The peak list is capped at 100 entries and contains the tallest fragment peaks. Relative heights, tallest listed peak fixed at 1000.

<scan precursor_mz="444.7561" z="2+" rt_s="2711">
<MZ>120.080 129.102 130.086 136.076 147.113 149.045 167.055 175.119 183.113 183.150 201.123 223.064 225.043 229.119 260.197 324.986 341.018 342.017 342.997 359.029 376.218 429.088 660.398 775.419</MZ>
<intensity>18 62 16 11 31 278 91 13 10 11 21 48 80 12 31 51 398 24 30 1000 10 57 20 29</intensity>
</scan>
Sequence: LDSAELLK
Confidence in the match: good, 90%
Calculated monoisotopic mass: 887.4964 Da | Precursor mass error: +1.4 ppm | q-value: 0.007 | Order not shown by the fragments: S3-L6
Peak labels: [(129.10, "y1-H2O"), (130.09, "y1-NH3"), (147.11, "y1"), (201.12, "a2"), (229.12, "b2"), (260.20, "y2"), (660.40, "y6"), (775.42, "y7")]

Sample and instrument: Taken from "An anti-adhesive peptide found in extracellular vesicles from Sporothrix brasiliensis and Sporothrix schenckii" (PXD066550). The analysed material came from Sporothrix sp. Protein cleavage by trypsin. For these measurements the instrument was Orbitrap Exploris 480 and fragmentation was done by HCD.